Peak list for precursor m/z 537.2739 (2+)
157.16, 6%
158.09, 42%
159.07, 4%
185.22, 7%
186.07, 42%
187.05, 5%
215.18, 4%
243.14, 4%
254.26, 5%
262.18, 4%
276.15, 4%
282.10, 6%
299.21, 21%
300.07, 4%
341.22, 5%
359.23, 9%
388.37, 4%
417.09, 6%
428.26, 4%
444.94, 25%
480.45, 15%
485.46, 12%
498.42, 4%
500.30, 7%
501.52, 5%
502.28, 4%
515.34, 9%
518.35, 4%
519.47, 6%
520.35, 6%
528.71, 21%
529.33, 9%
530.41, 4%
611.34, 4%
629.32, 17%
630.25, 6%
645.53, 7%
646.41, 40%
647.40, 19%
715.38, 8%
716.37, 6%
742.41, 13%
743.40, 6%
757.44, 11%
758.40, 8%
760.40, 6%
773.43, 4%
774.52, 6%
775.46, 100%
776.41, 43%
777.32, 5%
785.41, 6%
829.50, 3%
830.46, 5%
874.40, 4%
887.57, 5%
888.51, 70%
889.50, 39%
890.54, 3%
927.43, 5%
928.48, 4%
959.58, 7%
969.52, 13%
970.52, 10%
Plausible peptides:
1. NAIEMRPN(+0.98)K (fairly confident)
Monoisotopic mass: 1072.5335 Da
Mass error: -0.3 ppm
Matched intensity: 69%
Bonds covered: 8 of 8
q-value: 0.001
Measured neutral mass: 1072.533 Da
Fragment matches: y2+ +N(+0.98)K = 262.18, y3+ +P = 359.23, y4+ +R = 515.34, y5+ +M = 646.41, y6+ +E = 775.46, y6++ = 388.37, y7+ +I = 888.51, y7++ = 444.94, y8+ +A = 959.58, y8++ = 480.45, b2+ +NA = 186.07, b3+ +I = 299.21, b4+ +E = 428.26, b6+ +MR = 715.38, b8+ +PN(+0.98) = 927.43, y3-H2O+ = 341.22, y5-NH3+ = 629.32, y6-H2O+ = 757.44, b3-NH3+ = 282.10, a2+ = 158.09, y5-NH3+ M+1 = 630.25, y5+ M+1 = 647.40, y6+ M+1 = 776.41, y7+ M+1 = 889.50, b8+ M+1 = 928.48

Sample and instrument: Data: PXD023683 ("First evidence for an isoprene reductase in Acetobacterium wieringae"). Recorded for this sample: organism: enrichment culture (Acetobacterium wieringae and Comamonas sp.); material: cells; medium: H2/bicarbonate minimal medium; treatment: no isoprene; time: 10 days. The protease used was trypsin. Spectra were acquired by HCD fragmentation; the instrument was Orbitrap Fusion Lumos. Fragment masses are of low resolution, good to about 0.5 m/z.